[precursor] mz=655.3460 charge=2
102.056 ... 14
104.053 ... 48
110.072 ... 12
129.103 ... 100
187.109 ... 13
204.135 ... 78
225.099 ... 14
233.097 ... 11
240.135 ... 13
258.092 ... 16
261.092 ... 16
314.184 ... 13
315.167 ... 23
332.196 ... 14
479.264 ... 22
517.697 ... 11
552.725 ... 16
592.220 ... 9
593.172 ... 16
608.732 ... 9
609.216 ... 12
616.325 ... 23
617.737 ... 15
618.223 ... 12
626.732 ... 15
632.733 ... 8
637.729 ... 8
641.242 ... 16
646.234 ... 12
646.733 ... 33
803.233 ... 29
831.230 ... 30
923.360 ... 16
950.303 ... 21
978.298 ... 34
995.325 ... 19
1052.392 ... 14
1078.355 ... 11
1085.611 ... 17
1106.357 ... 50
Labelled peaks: -
Potential peptides: no reliable match
Precursor neutral mass: 1308.677 Da

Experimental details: Source species: Desulfofundulus sp. TPOSR. Sample details: strain: TPOSR (DSM 110707); genome: GCF_011393055.1; material: cells; treatment: methanol (20 mM) as electron donor; time: mid-exponential phase. The protease here was trypsin. Precursors were fragmented using HCD; instrument: Orbitrap Exploris 480.